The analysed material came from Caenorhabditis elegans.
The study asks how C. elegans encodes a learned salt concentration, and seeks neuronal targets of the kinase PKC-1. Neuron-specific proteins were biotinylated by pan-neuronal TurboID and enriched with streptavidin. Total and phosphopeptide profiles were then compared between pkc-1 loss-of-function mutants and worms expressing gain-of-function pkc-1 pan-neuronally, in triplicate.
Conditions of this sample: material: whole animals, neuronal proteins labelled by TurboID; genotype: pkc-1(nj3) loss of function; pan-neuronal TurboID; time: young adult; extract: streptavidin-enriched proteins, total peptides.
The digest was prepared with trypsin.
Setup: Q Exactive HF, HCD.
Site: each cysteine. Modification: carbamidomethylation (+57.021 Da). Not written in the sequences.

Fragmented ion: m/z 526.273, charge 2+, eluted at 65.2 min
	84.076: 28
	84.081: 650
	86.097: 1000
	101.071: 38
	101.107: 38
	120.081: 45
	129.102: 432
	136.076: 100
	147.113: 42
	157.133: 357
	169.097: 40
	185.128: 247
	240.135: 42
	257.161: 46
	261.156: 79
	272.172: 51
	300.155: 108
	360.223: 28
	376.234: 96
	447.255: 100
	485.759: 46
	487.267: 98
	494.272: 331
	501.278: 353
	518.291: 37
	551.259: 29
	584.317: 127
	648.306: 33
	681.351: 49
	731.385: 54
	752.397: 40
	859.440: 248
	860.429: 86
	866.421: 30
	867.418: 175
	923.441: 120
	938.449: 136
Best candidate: IADAYASVNK (prob. 0.99)
Modified residues: none
Theoretical neutral mass: 1050.5346 Da
Bond coverage: 9 of 9
Marked peaks:
	84.076: 28 "?"
	84.081: 650 "imm. K-NH3"
	86.097: 1000 "imm. L/I"
	101.071: 38 "?"
	101.107: 38 "imm. K"
	120.081: 45 "?"
	129.102: 432 "y1-H2O+"
	136.076: 100 "imm. Y"
	147.113: 42 "y1+"
	157.133: 357 "a2+"
	169.097: 40 "?"
	185.128: 247 "b2+"
	240.135: 42 "?"
	257.161: 46 "?"
	261.156: 79 "y2+"
	272.172: 51 "?"
	300.155: 108 "b3+"
	360.223: 28 "y3+"
	376.234: 96 "?"
	447.255: 100 "y4+"
	485.759: 46 "?"
	487.267: 98 "?"
	494.272: 331 "?"
	501.278: 353 "?"
	518.291: 37 "y5+"
	551.259: 29 "?"
	584.317: 127 "?"
	648.306: 33 "?"
	681.351: 49 "y6+"
	731.385: 54 "?"
	752.397: 40 "y7+"
	859.440: 248 "?"
	860.429: 86 "?"
	866.421: 30 "?"
	867.418: 175 "y8+"
	923.441: 120 "?"
	938.449: 136 "y9+"